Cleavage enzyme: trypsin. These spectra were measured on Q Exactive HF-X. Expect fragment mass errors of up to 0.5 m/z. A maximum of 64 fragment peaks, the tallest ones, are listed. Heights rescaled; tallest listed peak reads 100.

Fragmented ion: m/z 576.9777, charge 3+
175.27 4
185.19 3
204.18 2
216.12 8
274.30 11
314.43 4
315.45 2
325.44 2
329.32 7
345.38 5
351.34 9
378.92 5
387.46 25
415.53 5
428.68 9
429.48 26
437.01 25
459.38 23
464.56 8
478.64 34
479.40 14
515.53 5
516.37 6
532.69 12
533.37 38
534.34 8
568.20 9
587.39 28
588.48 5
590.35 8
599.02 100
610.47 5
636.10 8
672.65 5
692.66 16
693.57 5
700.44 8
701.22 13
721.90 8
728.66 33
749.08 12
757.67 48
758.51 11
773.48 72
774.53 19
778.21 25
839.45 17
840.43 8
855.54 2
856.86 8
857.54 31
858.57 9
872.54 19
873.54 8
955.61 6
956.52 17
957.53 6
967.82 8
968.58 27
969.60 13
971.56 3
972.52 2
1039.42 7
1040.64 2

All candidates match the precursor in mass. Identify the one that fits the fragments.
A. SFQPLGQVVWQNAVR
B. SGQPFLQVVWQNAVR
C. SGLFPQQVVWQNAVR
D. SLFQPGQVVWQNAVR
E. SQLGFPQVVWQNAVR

Select E (SQLGFPQVVWQNAVR).

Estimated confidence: 0.99
Annotation:
| m/z | ion |
|---|---|
| 175.27 | y1 |
| 274.30 | y2 |
| 345.38 | y3 |
| 459.38 | y4 |
| 587.39 | y5 |
| 773.48 | y6 |
| 387.46 | y6(2+) |
| 872.54 | y7 |
| 437.01 | y7(2+) |
| 971.56 | y8 |
| 599.02 | y10(2+) |
| 672.65 | y11(2+) |
| 701.22 | y12(2+) |
| 757.67 | y13(2+) |
| 216.12 | b2 |
| 329.32 | b3 |
| 533.37 | b5 |
| 857.54 | b8 |
| 429.48 | b8(2+) |
| 956.52 | b9 |
| 478.64 | b9(2+) |
| 636.10 | b11(2+) |
| 728.66 | b13(2+) |
| 778.21 | b14(2+) |
| 855.54 | y7-NH3 |
| 516.37 | b5-NH3 |
| 534.34 | b5+i |
| 588.48 | y5+i |
| 774.53 | y6+i |
| 858.57 | b8+i |
| 873.54 | y7+i |
| 957.53 | b9+i |
| 972.52 | y8+i |